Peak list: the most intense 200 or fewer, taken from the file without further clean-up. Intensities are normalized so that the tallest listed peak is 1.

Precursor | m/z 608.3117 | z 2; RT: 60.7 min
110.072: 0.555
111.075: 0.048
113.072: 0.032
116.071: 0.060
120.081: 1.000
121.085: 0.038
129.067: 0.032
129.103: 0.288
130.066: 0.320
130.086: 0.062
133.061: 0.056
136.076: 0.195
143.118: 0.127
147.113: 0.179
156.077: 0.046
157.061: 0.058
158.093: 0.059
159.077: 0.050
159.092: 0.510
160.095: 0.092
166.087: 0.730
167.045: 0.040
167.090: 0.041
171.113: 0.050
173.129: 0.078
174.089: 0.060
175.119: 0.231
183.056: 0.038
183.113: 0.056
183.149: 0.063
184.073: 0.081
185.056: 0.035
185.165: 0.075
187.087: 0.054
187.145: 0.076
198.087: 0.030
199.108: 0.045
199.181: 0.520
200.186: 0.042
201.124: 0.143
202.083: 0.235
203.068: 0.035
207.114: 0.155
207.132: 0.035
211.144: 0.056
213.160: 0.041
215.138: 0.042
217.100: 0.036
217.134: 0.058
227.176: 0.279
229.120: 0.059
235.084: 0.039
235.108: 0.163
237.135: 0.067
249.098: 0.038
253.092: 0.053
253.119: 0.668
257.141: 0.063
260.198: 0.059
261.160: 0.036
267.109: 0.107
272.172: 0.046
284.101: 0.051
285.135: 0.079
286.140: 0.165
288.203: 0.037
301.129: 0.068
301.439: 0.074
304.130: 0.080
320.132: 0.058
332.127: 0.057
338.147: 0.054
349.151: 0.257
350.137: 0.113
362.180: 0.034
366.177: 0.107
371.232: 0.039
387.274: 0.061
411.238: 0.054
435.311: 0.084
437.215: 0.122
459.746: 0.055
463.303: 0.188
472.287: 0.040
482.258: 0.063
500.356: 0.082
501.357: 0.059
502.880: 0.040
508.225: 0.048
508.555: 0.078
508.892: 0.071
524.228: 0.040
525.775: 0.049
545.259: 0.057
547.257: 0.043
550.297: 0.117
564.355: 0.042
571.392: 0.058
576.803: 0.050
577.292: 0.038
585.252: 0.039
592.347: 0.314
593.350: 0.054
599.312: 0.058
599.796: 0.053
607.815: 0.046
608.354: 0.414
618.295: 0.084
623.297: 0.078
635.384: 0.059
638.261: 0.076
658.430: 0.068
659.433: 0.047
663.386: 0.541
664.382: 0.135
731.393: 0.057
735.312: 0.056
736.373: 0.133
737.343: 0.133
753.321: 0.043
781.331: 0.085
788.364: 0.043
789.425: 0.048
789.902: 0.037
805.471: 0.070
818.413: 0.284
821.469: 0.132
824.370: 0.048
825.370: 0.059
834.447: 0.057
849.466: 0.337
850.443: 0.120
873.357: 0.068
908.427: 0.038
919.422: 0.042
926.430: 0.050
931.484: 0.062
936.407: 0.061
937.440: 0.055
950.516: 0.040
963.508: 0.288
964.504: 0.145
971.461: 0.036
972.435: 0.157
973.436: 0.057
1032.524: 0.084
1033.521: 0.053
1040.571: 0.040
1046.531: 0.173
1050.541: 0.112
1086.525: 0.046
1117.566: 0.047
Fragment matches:
166.087  y1 +F
253.119  y2 +S
753.321  y6
227.176  b2 +II
463.303  b4 +VH
592.347  b5 +E
663.386  b6 +A
849.466  b7 +W
963.508  b8 +N
482.258  b8(2+)
1050.541  b9 +S
525.775  b9(2+)
235.108  y2-H2O
349.151  y3-H2O
350.137  y3-NH3
735.312  y6-H2O
873.357  y7-NH3
1032.524  b9-H2O
199.181  a2
435.311  a4
564.355  a5
821.469  a7
599.312  p-H2O(2+)
599.796  p-NH3(2+)
174.089  int(NS-CO)
184.073  int(NS-H2O)
185.165  int(IV-CO)
202.083  int(NS)
213.160  int(IV)
237.135  int(VH)
249.098  int(HE-H2O)
267.109  int(HE)
301.129  int(WN)
338.147  int(HEA)
366.177  int(VHE)
437.215  int(VHEA)
524.228  int(HEAW)
110.072  immonium H
120.081  immonium F
159.092  immonium W
111.075  immonium H iso1
121.085  immonium F iso1
160.095  immonium W iso1
167.090  y1 iso1
200.186  a2 iso1
593.350  b5 iso1
964.504  b8 iso1
1033.521  b9-H2O iso1
ID: IIVHEAWNSF
Confidence in the match: confident
Other possibilities: none in contention
Share of listed intensity explained: 53%; Cleavages seen: 7 of 9; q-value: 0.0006; Protein: pancreatic elastase II (ela2l, Q7SZ51); Protein positions: 105-114; Protein's organism: Danio rerio; Termini: one end was not made by the enzyme; Residues the ladder does not order: V3-H4

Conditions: The specimen is from Danio rerio. Sample details: material: gastrointestinal tract. Protein digestion was performed with trypsin. Fragmentation: HCD; instrument: Q Exactive HF.